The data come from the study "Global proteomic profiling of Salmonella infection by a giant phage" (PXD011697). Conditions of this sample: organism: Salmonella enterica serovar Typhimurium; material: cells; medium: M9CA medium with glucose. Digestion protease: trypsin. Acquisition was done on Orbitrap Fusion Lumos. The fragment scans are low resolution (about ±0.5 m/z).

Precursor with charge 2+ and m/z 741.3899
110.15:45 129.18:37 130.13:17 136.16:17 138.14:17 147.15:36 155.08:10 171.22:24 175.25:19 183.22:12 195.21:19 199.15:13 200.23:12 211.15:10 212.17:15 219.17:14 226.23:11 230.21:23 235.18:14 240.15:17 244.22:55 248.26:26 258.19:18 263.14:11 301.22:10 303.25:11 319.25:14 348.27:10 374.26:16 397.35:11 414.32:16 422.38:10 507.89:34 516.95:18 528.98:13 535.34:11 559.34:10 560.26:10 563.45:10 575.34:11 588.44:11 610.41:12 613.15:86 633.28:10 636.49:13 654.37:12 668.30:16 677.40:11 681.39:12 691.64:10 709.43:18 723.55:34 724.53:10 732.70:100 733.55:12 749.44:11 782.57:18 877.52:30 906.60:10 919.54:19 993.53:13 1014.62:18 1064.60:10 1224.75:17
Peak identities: 147.15 [y1+ +K] | 248.26 [y2+ +T] | 319.25 [y3+ +A] | 749.44 [y6+ +VW(+31.99)L] | 877.52 [y7+ +Q] | 1014.62 [y8+ +H] | 507.89 [y8++] | 1224.75 [y10+ +PL] | 613.15 [y10++] | 677.40 [y11++ +E] | 258.19 [b2+ +QE] | 129.18 [y1-H2O+] | 301.22 [y3-H2O+] | 414.32 [y4-H2O+] | 240.15 [b2-H2O+] | 588.44 [b5-NH3+] | 230.21 [a2+ or y2-H2O+] | 732.70 [p-H2O++] | 110.15 [imm. H]
Leading candidate: QEPLHQVW(+31.99)LATK
Certainty: fairly confident, 90%
Runners-up: none in contention
Formula: C67H104N18O20 | Calculated monoisotopic mass: 1480.7674 Da | Mass error: -1.5 ppm | Share of listed intensity explained: 46% | Cleavages seen: 8 of 11 | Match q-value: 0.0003 | Precursor neutral mass: 1480.765 Da | Residues the ladder does not order: P3-L4, V7-L9